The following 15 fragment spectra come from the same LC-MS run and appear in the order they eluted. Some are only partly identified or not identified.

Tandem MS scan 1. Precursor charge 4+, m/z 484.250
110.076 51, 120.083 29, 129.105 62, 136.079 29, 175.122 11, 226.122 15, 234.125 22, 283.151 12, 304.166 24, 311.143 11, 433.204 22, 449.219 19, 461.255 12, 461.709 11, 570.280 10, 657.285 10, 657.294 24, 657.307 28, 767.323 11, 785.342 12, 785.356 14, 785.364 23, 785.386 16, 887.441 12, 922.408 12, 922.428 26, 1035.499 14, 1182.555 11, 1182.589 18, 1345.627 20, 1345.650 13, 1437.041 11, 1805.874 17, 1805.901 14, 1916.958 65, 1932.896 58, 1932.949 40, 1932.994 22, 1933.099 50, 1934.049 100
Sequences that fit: {"KNFAKYFLHQSHEER": "very strong"}
Explained peaks:
110.076 51 (n/a), 120.083 29 (F immonium), 129.105 62 (n/a), 136.079 29 (n/a), 175.122 11 (y1), 226.122 15 (b2-NH3), 234.125 22 (n/a), 283.151 12 (n/a), 304.166 24 (y2), 311.143 11 (n/a), 433.204 22 (y3), 449.219 19 (y10^3+), 461.255 12 (b4), 461.709 11 (y7^2+), 570.280 10 (y4), 657.285 10 (n/a), 657.294 24 (y5), 657.307 28 (n/a), 767.323 11 (y6-H2O), 785.342 12 (n/a), 785.356 14 (y6), 785.364 23 (n/a), 785.386 16 (n/a), 887.441 12 (n/a), 922.408 12 (y7), 922.428 26 (n/a), 1035.499 14 (y8), 1182.555 11 (y9), 1182.589 18 (n/a), 1345.627 20 (y10), 1345.650 13 (n/a), 1437.041 11 (n/a), 1805.874 17 (y14), 1805.901 14 (n/a), 1916.958 65 (n/a), 1932.896 58 (n/a), 1932.949 40 (n/a), 1932.994 22 (n/a), 1933.099 50 (n/a), 1934.049 100 (n/a)

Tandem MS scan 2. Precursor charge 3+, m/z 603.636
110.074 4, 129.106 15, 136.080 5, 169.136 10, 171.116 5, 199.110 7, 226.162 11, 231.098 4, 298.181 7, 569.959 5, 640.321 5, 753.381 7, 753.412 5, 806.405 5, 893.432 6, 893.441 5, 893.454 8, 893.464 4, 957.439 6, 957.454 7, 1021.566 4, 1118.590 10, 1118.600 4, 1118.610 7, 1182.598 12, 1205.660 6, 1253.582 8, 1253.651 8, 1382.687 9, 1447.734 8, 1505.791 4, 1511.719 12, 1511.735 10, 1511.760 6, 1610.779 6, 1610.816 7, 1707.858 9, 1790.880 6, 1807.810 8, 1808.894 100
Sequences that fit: {"TPVEEAPKGM[Oxidation]LARGSYS": "very strong"}
Explained peaks:
110.074 4 (n/a), 129.106 15 (n/a), 136.080 5 (Y immonium), 169.136 10 (n/a), 171.116 5 (a2), 199.110 7 (b2), 226.162 11 (n/a), 231.098 4 (n/a), 298.181 7 (b3), 569.959 5 (y16^3+), 640.321 5 (y6), 753.381 7 (y7), 753.412 5 (n/a), 806.405 5 (n/a), 893.432 6 (n/a), 893.441 5 (n/a), 893.454 8 (y9-CH4SO), 893.464 4 (n/a), 957.439 6 (y9), 957.454 7 (n/a), 1021.566 4 (y10-CH4SO), 1118.590 10 (n/a), 1118.600 4 (n/a), 1118.610 7 (y11-CH4SO), 1182.598 12 (y11), 1205.660 6 (n/a), 1253.582 8 (n/a), 1253.651 8 (y12), 1382.687 9 (y13), 1447.734 8 (y14-CH4SO), 1505.791 4 (n/a), 1511.719 12 (y14), 1511.735 10 (n/a), 1511.760 6 (n/a), 1610.779 6 (y15), 1610.816 7 (n/a), 1707.858 9 (y16), 1790.880 6 (n/a), 1807.810 8 (n/a), 1808.894 100 (prec)

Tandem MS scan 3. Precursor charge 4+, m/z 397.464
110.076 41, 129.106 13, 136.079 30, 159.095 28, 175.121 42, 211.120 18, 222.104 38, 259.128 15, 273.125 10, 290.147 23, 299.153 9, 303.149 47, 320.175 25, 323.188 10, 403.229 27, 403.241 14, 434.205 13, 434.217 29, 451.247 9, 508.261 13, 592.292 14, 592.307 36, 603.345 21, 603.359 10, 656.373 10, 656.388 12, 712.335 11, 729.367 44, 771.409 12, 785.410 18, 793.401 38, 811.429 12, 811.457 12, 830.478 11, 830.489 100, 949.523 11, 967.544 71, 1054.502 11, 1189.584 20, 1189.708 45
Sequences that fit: {"YRNWHARSLLDR": "very strong"}
Explained peaks:
110.076 41 (n/a), 129.106 13 (n/a), 136.079 30 (a1), 159.095 28 (W immonium), 175.121 42 (y1), 211.120 18 (n/a), 222.104 38 (n/a), 259.128 15 (n/a), 273.125 10 (y2-NH3), 290.147 23 (y2), 299.153 9 (n/a), 303.149 47 (b2-NH3), 320.175 25 (b2), 323.188 10 (y8^3+), 403.229 27 (y3), 403.241 14 (n/a), 434.205 13 (n/a), 434.217 29 (b3), 451.247 9 (n/a), 508.261 13 (n/a), 592.292 14 (n/a), 592.307 36 (n/a), 603.345 21 (y5), 603.359 10 (n/a), 656.373 10 (n/a), 656.388 12 (n/a), 712.335 11 (n/a), 729.367 44 (n/a), 771.409 12 (n/a), 785.410 18 (n/a), 793.401 38 (n/a), 811.429 12 (n/a), 811.457 12 (n/a), 830.478 11 (n/a), 830.489 100 (y7), 949.523 11 (y8-H2O), 967.544 71 (y8), 1054.502 11 (b8-NH3), 1189.584 20 (n/a), 1189.708 45 (n/a)

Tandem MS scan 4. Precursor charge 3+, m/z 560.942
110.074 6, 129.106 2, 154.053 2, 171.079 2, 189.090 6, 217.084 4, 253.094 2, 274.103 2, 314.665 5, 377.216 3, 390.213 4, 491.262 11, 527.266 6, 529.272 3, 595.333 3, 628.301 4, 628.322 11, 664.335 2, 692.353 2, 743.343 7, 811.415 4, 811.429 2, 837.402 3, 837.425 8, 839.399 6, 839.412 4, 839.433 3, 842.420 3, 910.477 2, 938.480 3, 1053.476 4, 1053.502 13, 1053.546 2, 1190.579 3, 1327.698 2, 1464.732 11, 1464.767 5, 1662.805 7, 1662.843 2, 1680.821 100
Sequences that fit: {"SEGVRYFVDHNTRT": "very strong"}
Explained peaks:
110.074 6 (H immonium), 129.106 2 (n/a), 154.053 2 (n/a), 171.079 2 (n/a), 189.090 6 (a2), 217.084 4 (b2), 253.094 2 (n/a), 274.103 2 (b3), 314.665 5 (y5^2+), 377.216 3 (y3), 390.213 4 (n/a), 491.262 11 (y4), 527.266 6 (b9^2+), 529.272 3 (b5), 595.333 3 (n/a), 628.301 4 (n/a), 628.322 11 (y5), 664.335 2 (n/a), 692.353 2 (b6), 743.343 7 (y6), 811.415 4 (a7), 811.429 2 (n/a), 837.402 3 (n/a), 837.425 8 (n/a), 839.399 6 (b7), 839.412 4 (n/a), 839.433 3 (n/a), 842.420 3 (y7), 910.477 2 (a8), 938.480 3 (b8), 1053.476 4 (n/a), 1053.502 13 (b9), 1053.546 2 (n/a), 1190.579 3 (b10), 1327.698 2 (n/a), 1464.732 11 (y12), 1464.767 5 (n/a), 1662.805 7 (n/a), 1662.843 2 (n/a), 1680.821 100 (prec)

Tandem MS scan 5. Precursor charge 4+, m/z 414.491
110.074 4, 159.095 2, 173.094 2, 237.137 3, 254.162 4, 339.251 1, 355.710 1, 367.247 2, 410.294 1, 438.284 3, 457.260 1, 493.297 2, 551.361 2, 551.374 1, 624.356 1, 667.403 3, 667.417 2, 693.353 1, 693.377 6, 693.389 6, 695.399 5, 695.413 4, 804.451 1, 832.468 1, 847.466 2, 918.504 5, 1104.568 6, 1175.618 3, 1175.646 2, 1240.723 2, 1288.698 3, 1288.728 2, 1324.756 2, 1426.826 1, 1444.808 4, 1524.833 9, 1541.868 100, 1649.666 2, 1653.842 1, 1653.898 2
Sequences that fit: {"LPRIAWAHPRRGAPG": "very strong"}
Explained peaks:
110.074 4 (H immonium), 159.095 2 (n/a), 173.094 2 (y2), 237.137 3 (n/a), 254.162 4 (int. PR), 339.251 1 (a3), 355.710 1 (y7^2+), 367.247 2 (b3), 410.294 1 (n/a), 438.284 3 (int. PRIA), 457.260 1 (y5), 493.297 2 (n/a), 551.361 2 (b5), 551.374 1 (n/a), 624.356 1 (int. PRIAW), 667.403 3 (n/a), 667.417 2 (n/a), 693.353 1 (n/a), 693.377 6 (y7-NH3), 693.389 6 (n/a), 695.399 5 (int. PRIAWA), 695.413 4 (n/a), 804.451 1 (n/a), 832.468 1 (n/a), 847.466 2 (y8), 918.504 5 (y9), 1104.568 6 (y10), 1175.618 3 (y11), 1175.646 2 (n/a), 1240.723 2 (n/a), 1288.698 3 (y12), 1288.728 2 (n/a), 1324.756 2 (n/a), 1426.826 1 (n/a), 1444.808 4 (y13), 1524.833 9 (y14-NH3), 1541.868 100 (y14), 1649.666 2 (n/a), 1653.842 1 (n/a), 1653.898 2 (n/a)

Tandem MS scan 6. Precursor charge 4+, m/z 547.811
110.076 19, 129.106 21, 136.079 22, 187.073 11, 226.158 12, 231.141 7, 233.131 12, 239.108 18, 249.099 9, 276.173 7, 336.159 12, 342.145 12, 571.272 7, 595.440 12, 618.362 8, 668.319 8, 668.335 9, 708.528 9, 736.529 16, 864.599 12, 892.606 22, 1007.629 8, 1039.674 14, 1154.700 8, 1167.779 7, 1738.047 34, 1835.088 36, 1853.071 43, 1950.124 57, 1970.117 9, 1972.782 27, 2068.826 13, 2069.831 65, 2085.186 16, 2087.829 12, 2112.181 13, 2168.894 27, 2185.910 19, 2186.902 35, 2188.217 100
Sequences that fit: {"DPKRKIIGVFKPKSEEPYG": "weak"}
Explained peaks:
110.076 19 (n/a), 129.106 21 (n/a), 136.079 22 (n/a), 187.073 11 (n/a), 226.158 12 (n/a), 231.141 7 (n/a), 233.131 12 (n/a), 239.108 18 (y2), 249.099 9 (n/a), 276.173 7 (n/a), 336.159 12 (y3), 342.145 12 (n/a), 571.272 7 (int. PKSEE), 595.440 12 (n/a), 618.362 8 (b16^3+), 668.319 8 (n/a), 668.335 9 (int. PKSEEP), 708.528 9 (n/a), 736.529 16 (int. PKRKII), 864.599 12 (n/a), 892.606 22 (n/a), 1007.629 8 (b9), 1039.674 14 (n/a), 1154.700 8 (b10), 1167.779 7 (n/a), 1738.047 34 (n/a), 1835.088 36 (b16-H2O), 1853.071 43 (b16), 1950.124 57 (b17), 1970.117 9 (n/a), 1972.782 27 (n/a), 2068.826 13 (n/a), 2069.831 65 (n/a), 2085.186 16 (n/a), 2087.829 12 (n/a), 2112.181 13 (n/a), 2168.894 27 (n/a), 2185.910 19 (n/a), 2186.902 35 (n/a), 2188.217 100 (prec)

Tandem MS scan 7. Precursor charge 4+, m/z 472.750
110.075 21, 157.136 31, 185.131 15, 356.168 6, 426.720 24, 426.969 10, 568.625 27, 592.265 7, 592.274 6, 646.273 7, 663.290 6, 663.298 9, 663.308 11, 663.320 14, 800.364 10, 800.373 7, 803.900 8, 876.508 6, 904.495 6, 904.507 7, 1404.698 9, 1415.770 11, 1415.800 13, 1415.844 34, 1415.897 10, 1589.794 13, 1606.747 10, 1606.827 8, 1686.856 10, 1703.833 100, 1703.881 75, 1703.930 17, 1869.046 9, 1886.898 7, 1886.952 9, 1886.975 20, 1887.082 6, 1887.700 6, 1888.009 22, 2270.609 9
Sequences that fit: {"ALPSYIRSTVHASRESN": "strong"}
Explained peaks:
110.075 21 (n/a), 157.136 31 (a2), 185.131 15 (b2), 356.168 6 (n/a), 426.720 24 (y15^4+), 426.969 10 (y15^4+ 13C), 568.625 27 (y15^3+), 592.265 7 (y5), 592.274 6 (n/a), 646.273 7 (y6-NH3), 663.290 6 (n/a), 663.298 9 (n/a), 663.308 11 (y6), 663.320 14 (n/a), 800.364 10 (y7), 800.373 7 (n/a), 803.900 8 (y14^2+), 876.508 6 (n/a), 904.495 6 (n/a), 904.507 7 (n/a), 1404.698 9 (n/a), 1415.770 11 (n/a), 1415.800 13 (n/a), 1415.844 34 (n/a), 1415.897 10 (n/a), 1589.794 13 (y14-NH3), 1606.747 10 (n/a), 1606.827 8 (y14), 1686.856 10 (y15-NH3), 1703.833 100 (y15), 1703.881 75 (n/a), 1703.930 17 (n/a), 1869.046 9 (n/a), 1886.898 7 (n/a), 1886.952 9 (n/a), 1886.975 20 (n/a), 1887.082 6 (n/a), 1887.700 6 (n/a), 1888.009 22 (n/a), 2270.609 9 (n/a)

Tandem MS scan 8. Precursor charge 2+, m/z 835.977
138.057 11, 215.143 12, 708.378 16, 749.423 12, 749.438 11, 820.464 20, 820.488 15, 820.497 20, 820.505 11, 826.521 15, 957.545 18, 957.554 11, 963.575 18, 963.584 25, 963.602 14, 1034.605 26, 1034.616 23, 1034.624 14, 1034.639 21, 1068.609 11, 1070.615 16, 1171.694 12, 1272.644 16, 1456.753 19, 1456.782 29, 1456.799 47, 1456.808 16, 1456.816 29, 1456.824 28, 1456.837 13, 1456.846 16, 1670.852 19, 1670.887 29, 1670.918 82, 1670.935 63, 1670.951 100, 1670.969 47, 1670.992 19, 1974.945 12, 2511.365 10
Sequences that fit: {"ALSDLHAHKLRVDPV": "strong"}
Explained peaks:
138.057 11 (n/a), 215.143 12 (y2), 708.378 16 (b7), 749.423 12 (n/a), 749.438 11 (n/a), 820.464 20 (n/a), 820.488 15 (n/a), 820.497 20 (n/a), 820.505 11 (n/a), 826.521 15 (y7), 957.545 18 (n/a), 957.554 11 (n/a), 963.575 18 (y8), 963.584 25 (n/a), 963.602 14 (n/a), 1034.605 26 (n/a), 1034.616 23 (y9), 1034.624 14 (n/a), 1034.639 21 (n/a), 1068.609 11 (b10-H2O), 1070.615 16 (n/a), 1171.694 12 (y10), 1272.644 16 (n/a), 1456.753 19 (n/a), 1456.782 29 (n/a), 1456.799 47 (b13), 1456.808 16 (n/a), 1456.816 29 (n/a), 1456.824 28 (n/a), 1456.837 13 (n/a), 1456.846 16 (n/a), 1670.852 19 (n/a), 1670.887 29 (n/a), 1670.918 82 (n/a), 1670.935 63 (n/a), 1670.951 100 (prec), 1670.969 47 (n/a), 1670.992 19 (n/a), 1974.945 12 (n/a), 2511.365 10 (n/a)

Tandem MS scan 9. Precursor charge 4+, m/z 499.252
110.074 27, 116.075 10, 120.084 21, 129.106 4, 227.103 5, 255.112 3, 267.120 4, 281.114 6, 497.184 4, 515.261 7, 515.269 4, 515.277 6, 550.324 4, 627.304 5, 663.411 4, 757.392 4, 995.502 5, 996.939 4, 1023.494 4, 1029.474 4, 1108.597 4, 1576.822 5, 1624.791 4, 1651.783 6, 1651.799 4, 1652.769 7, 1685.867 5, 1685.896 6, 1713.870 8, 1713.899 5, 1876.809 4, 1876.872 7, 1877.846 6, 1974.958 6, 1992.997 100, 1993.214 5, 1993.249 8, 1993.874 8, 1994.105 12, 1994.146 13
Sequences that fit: {"DRKDIEEHLQRVGHFD": "strong"}
Explained peaks:
110.074 27 (H immonium), 116.075 10 (n/a), 120.084 21 (F immonium), 129.106 4 (n/a), 227.103 5 (n/a), 255.112 3 (b2-NH3), 267.120 4 (n/a), 281.114 6 (y2), 497.184 4 (n/a), 515.261 7 (b4), 515.269 4 (n/a), 515.277 6 (n/a), 550.324 4 (n/a), 627.304 5 (n/a), 663.411 4 (n/a), 757.392 4 (b6), 995.502 5 (a8), 996.939 4 (n/a), 1023.494 4 (b8), 1029.474 4 (n/a), 1108.597 4 (y9), 1576.822 5 (b13), 1624.791 4 (n/a), 1651.783 6 (n/a), 1651.799 4 (n/a), 1652.769 7 (n/a), 1685.867 5 (n/a), 1685.896 6 (a14), 1713.870 8 (b14), 1713.899 5 (n/a), 1876.809 4 (n/a), 1876.872 7 (n/a), 1877.846 6 (n/a), 1974.958 6 (n/a), 1992.997 100 (n/a), 1993.214 5 (n/a), 1993.249 8 (n/a), 1993.874 8 (n/a), 1994.105 12 (n/a), 1994.146 13 (n/a)

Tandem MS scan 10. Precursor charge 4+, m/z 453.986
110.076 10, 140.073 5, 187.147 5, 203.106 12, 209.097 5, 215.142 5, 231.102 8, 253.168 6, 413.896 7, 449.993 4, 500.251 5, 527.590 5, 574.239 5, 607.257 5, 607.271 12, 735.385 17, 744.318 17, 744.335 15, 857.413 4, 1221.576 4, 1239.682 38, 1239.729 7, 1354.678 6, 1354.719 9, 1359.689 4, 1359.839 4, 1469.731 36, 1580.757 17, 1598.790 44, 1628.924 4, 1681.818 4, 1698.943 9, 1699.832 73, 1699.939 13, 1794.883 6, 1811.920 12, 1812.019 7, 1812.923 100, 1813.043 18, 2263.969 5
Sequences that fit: {"ITEDDLRLIHERESS": "very strong"}
Explained peaks:
110.076 10 (n/a), 140.073 5 (n/a), 187.147 5 (a2), 203.106 12 (n/a), 209.097 5 (n/a), 215.142 5 (b2), 231.102 8 (y4-NH3^2+), 253.168 6 (n/a), 413.896 7 (y10^3+), 449.993 4 (n/a), 500.251 5 (int. DDLR), 527.590 5 (n/a), 574.239 5 (b5), 607.257 5 (n/a), 607.271 12 (y5), 735.385 17 (y12^2+), 744.318 17 (n/a), 744.335 15 (y6), 857.413 4 (y7), 1221.576 4 (n/a), 1239.682 38 (y10), 1239.729 7 (n/a), 1354.678 6 (n/a), 1354.719 9 (y11), 1359.689 4 (n/a), 1359.839 4 (n/a), 1469.731 36 (y12), 1580.757 17 (y13-H2O), 1598.790 44 (y13), 1628.924 4 (n/a), 1681.818 4 (y14-H2O), 1698.943 9 (n/a), 1699.832 73 (y14), 1699.939 13 (n/a), 1794.883 6 (n/a), 1811.920 12 (n/a), 1812.019 7 (n/a), 1812.923 100 (prec), 1813.043 18 (n/a), 2263.969 5 (n/a)

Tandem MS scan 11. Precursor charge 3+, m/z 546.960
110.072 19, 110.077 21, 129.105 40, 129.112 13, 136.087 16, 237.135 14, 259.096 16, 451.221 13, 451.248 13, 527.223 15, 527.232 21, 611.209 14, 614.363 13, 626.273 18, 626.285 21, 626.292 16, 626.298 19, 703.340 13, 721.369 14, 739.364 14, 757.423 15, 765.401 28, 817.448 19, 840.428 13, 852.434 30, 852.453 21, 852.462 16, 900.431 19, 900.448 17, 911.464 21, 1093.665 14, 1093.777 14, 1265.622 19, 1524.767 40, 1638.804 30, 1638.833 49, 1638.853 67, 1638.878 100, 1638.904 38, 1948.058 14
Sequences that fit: {"NPQFIKATIVHQDQ": "strong"}
Explained peaks:
110.072 19 (H immonium), 110.077 21 (n/a), 129.105 40 (n/a), 129.112 13 (n/a), 136.087 16 (n/a), 237.135 14 (n/a), 259.096 16 (n/a), 451.221 13 (n/a), 451.248 13 (n/a), 527.223 15 (y4), 527.232 21 (n/a), 611.209 14 (n/a), 614.363 13 (n/a), 626.273 18 (n/a), 626.285 21 (n/a), 626.292 16 (y5), 626.298 19 (n/a), 703.340 13 (n/a), 721.369 14 (y6-H2O), 739.364 14 (y6), 757.423 15 (n/a), 765.401 28 (n/a), 817.448 19 (n/a), 840.428 13 (y7), 852.434 30 (n/a), 852.453 21 (n/a), 852.462 16 (n/a), 900.431 19 (n/a), 900.448 17 (n/a), 911.464 21 (y8), 1093.665 14 (n/a), 1093.777 14 (n/a), 1265.622 19 (n/a), 1524.767 40 (n/a), 1638.804 30 (n/a), 1638.833 49 (n/a), 1638.853 67 (n/a), 1638.878 100 (prec), 1638.904 38 (n/a), 1948.058 14 (n/a)

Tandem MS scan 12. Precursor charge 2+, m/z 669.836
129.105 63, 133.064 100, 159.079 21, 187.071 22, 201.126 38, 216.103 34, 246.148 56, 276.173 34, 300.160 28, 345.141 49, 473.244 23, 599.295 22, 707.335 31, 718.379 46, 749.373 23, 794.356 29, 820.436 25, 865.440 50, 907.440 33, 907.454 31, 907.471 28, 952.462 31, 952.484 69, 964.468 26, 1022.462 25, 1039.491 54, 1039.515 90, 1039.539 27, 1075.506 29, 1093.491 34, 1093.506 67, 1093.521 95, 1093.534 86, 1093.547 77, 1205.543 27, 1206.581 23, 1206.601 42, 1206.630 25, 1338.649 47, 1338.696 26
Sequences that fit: {"ADLSSFKSQELN": "very strong"}
Explained peaks:
129.105 63 (n/a), 133.064 100 (y1), 159.079 21 (a2), 187.071 22 (b2), 201.126 38 (int. LS), 216.103 34 (int. SQ), 246.148 56 (y2), 276.173 34 (int. FK), 300.160 28 (b3), 345.141 49 (int. SQE), 473.244 23 (int. KSQE), 599.295 22 (n/a), 707.335 31 (n/a), 718.379 46 (y6), 749.373 23 (b7), 794.356 29 (n/a), 820.436 25 (n/a), 865.440 50 (y7), 907.440 33 (n/a), 907.454 31 (n/a), 907.471 28 (n/a), 952.462 31 (n/a), 952.484 69 (y8), 964.468 26 (b9), 1022.462 25 (y9-NH3), 1039.491 54 (n/a), 1039.515 90 (y9), 1039.539 27 (n/a), 1075.506 29 (b10-H2O), 1093.491 34 (n/a), 1093.506 67 (n/a), 1093.521 95 (b10), 1093.534 86 (n/a), 1093.547 77 (n/a), 1205.543 27 (n/a), 1206.581 23 (n/a), 1206.601 42 (b11), 1206.630 25 (n/a), 1338.649 47 (prec), 1338.696 26 (n/a)

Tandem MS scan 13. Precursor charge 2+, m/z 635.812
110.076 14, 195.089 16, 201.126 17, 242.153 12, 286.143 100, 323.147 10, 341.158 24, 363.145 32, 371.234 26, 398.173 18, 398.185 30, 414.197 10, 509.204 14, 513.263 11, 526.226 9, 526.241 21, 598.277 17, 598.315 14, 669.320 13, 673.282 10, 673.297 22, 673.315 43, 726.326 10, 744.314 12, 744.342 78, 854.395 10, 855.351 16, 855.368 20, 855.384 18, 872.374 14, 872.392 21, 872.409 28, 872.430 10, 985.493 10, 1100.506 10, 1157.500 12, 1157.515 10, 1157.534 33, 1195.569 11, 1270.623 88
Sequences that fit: {"IGDLQAFQGHGAG": "very strong"}
Explained peaks:
110.076 14 (n/a), 195.089 16 (int. GH), 201.126 17 (n/a), 242.153 12 (int. LQ), 286.143 100 (b3), 323.147 10 (y4-H2O), 341.158 24 (y4), 363.145 32 (n/a), 371.234 26 (n/a), 398.173 18 (y5), 398.185 30 (n/a), 414.197 10 (int. GDLQ), 509.204 14 (y6-NH3), 513.263 11 (n/a), 526.226 9 (n/a), 526.241 21 (y6), 598.277 17 (n/a), 598.315 14 (b6), 669.320 13 (n/a), 673.282 10 (n/a), 673.297 22 (y7), 673.315 43 (n/a), 726.326 10 (n/a), 744.314 12 (n/a), 744.342 78 (y8), 854.395 10 (n/a), 855.351 16 (n/a), 855.368 20 (y9-NH3), 855.384 18 (n/a), 872.374 14 (n/a), 872.392 21 (n/a), 872.409 28 (y9), 872.430 10 (n/a), 985.493 10 (y10), 1100.506 10 (y11), 1157.500 12 (n/a), 1157.515 10 (n/a), 1157.534 33 (y12), 1195.569 11 (b12), 1270.623 88 (prec)

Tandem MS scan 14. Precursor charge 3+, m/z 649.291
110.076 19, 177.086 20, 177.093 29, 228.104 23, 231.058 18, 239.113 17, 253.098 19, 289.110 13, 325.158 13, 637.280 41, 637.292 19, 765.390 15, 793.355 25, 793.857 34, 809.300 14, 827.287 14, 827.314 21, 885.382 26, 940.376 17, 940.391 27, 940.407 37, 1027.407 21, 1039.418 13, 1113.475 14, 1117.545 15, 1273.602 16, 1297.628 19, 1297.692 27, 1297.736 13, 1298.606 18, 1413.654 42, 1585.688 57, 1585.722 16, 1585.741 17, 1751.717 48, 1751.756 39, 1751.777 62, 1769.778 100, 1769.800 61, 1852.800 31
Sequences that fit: {"GDDDWTHLSSKEVDPSTG": "strong"}
Explained peaks:
110.076 19 (n/a), 177.086 20 (y2), 177.093 29 (n/a), 228.104 23 (n/a), 231.058 18 (n/a), 239.113 17 (n/a), 253.098 19 (n/a), 289.110 13 (n/a), 325.158 13 (n/a), 637.280 41 (n/a), 637.292 19 (n/a), 765.390 15 (n/a), 793.355 25 (b14^2+), 793.857 34 (b14^2+ 13C), 809.300 14 (b7-H2O), 827.287 14 (b7), 827.314 21 (n/a), 885.382 26 (b16^2+), 940.376 17 (b8), 940.391 27 (n/a), 940.407 37 (n/a), 1027.407 21 (b9), 1039.418 13 (n/a), 1113.475 14 (n/a), 1117.545 15 (n/a), 1273.602 16 (n/a), 1297.628 19 (n/a), 1297.692 27 (n/a), 1297.736 13 (n/a), 1298.606 18 (n/a), 1413.654 42 (n/a), 1585.688 57 (b14), 1585.722 16 (n/a), 1585.741 17 (n/a), 1751.717 48 (n/a), 1751.756 39 (b16-H2O), 1751.777 62 (n/a), 1769.778 100 (b16), 1769.800 61 (n/a), 1852.800 31 (b17-H2O)

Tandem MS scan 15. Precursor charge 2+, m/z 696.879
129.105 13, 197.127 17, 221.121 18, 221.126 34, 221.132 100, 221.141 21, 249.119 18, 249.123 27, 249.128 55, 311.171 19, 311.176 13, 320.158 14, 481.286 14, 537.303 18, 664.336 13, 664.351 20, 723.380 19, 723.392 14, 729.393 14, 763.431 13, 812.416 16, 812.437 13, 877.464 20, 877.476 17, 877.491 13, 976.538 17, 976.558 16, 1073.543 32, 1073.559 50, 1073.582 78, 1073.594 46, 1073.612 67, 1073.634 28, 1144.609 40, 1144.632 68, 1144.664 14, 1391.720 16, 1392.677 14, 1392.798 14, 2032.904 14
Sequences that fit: {"TFAPVNVTTEVKS": "very strong"}
Explained peaks:
129.105 13 (n/a), 197.127 17 (n/a), 221.121 18 (n/a), 221.126 34 (a2), 221.132 100 (n/a), 221.141 21 (n/a), 249.119 18 (n/a), 249.123 27 (b2), 249.128 55 (n/a), 311.171 19 (int. PVN), 311.176 13 (n/a), 320.158 14 (b3), 481.286 14 (n/a), 537.303 18 (y10^2+), 664.336 13 (n/a), 664.351 20 (y6), 723.380 19 (n/a), 723.392 14 (n/a), 729.393 14 (b7), 763.431 13 (y7), 812.416 16 (n/a), 812.437 13 (b8-H2O), 877.464 20 (y8), 877.476 17 (n/a), 877.491 13 (n/a), 976.538 17 (y9), 976.558 16 (n/a), 1073.543 32 (n/a), 1073.559 50 (n/a), 1073.582 78 (y10), 1073.594 46 (n/a), 1073.612 67 (n/a), 1073.634 28 (n/a), 1144.609 40 (n/a), 1144.632 68 (y11), 1144.664 14 (n/a), 1391.720 16 (n/a), 1392.677 14 (n/a), 1392.798 14 (n/a), 2032.904 14 (n/a)

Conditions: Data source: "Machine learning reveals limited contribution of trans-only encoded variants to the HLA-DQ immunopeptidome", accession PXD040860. The sample was prepared from Homo sapiens. Conditions of this sample: run type: fraction series; strain: IHW09100; material: HLA-homozygous B lymphoblastoid cells; medium: RPMI with 15% fetal bovine serum and sodium pyruvate; extract: HLA-DQ-bound peptides (SPVL3 antibody affinity eluate); fraction: RP-HPLC fraction 19. Proteolytic digestion was not part of the sample preparation. The peptides were measured on TripleTOF 5600.